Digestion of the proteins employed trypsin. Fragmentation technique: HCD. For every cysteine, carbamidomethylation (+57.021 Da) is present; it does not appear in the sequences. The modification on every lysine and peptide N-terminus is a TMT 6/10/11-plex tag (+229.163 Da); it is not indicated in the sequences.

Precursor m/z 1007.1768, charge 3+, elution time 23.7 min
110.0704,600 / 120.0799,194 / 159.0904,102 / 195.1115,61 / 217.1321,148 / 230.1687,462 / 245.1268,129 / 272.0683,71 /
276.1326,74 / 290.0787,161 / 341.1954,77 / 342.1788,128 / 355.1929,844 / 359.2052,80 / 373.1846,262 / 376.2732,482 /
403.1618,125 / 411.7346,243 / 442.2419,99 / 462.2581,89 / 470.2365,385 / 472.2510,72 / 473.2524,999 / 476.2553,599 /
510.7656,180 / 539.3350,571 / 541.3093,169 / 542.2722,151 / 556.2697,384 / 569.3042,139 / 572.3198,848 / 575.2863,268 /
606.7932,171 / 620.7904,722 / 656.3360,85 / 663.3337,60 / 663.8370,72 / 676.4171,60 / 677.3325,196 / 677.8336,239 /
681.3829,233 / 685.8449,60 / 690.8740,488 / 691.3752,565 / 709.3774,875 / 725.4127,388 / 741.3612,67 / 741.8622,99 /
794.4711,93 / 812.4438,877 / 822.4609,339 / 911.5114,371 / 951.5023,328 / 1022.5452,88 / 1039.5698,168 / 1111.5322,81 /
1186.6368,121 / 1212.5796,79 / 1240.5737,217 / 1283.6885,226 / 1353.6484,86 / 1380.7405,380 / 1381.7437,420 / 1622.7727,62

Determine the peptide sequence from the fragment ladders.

The precursor at m/z 1007.1768, charge 3+, has a neutral mass of 3018.509 Da.

y series from the C-terminal end, starting value H2O + H+ (19.018):
y1 376.2732: +357.2554 = K(+229.16)
y2 539.3350: +163.0618 = Y
y3 725.4127: +186.0777 = W
y4 812.4438: +87.0311 = S
y5 911.5114: +99.0676 = V
y6 1039.5698: +128.0584 = Q
y7 1186.6368: +147.0670 = F
y8 1283.6885: +97.0517 = P
y9 1380.7405: +97.0520 = P
From the last y ion to the intact peptide (MH+): 1638.78 = a stretch of undetermined residues

The b ions, taken from the N-terminus, build up from a proton (1.007):
b ion 473.2524: +472.2451 = a gap that could be D + Q, or E + N, or G + W, after taking off the terminal +229.16
b ion 572.3198: +99.0674 = V
b ion 709.3774: +137.0576 = H
b ion 822.4609: +113.0835 = L/I
b ion 951.5023: +129.0414 = E
b ion 1111.5322: +160.0299 = C(+57.02)
b ion 1240.5737: +129.0415 = E
b ion 1353.6484: +113.0747 = L/I

From b 1353.6484, y 1380.7405 and the neutral mass: 286.13 = a stretch of undetermined residues

Result: [472.2451 Da]VHLECEL[286.13 Da]PPFQVSWYK, incomplete where a mass is shown. L stands for leucine or isoleucine, which have the same mass.

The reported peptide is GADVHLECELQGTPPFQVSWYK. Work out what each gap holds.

472.2451 = [+229.1629]-GAD (calculated 472.248)
286.13 = QGT (calculated 286.128)
The peptide's calculated mass is 3018.532 Da.

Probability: 99%
Ions assigned:
110.0704,Imm-H
120.0799,Imm-F
159.0904,Imm-W
195.1115,int. PP
217.1321,int. PF-CO
230.1687,tag ion
245.1268,int. PF
272.0683,int. EC-H2O
276.1326,int. FQ
290.0787,int. EC
342.1788,int. PPF
355.1929,b5++
373.1846,int. PFQ
376.2732,y1
403.1618,int. LEC
411.7346,b6++
470.2365,int. PPFQ
472.2510,int. PFQV
473.2524,b3
476.2553,b7++
539.3350,y2
556.2697,b8++
569.3042,int. PPFQV
572.3198,b4
620.7904,b9++
656.3360,int. PPFQVS
677.3325,b10++
677.8336,b10++ isotope
681.3829,a5
690.8740,y9++
691.3752,y9++ isotope
709.3774,b5
725.4127,y3
741.3612,b11++
741.8622,b11++ isotope
794.4711,a6
812.4438,y4
822.4609,b6
911.5114,y5
951.5023,b7
1022.5452,y6-NH3
1039.5698,y6
1111.5322,b8
1186.6368,y7
1212.5796,a9
1240.5737,b9
1283.6885,y8
1353.6484,b10
1380.7405,y9
1381.7437,y9 isotope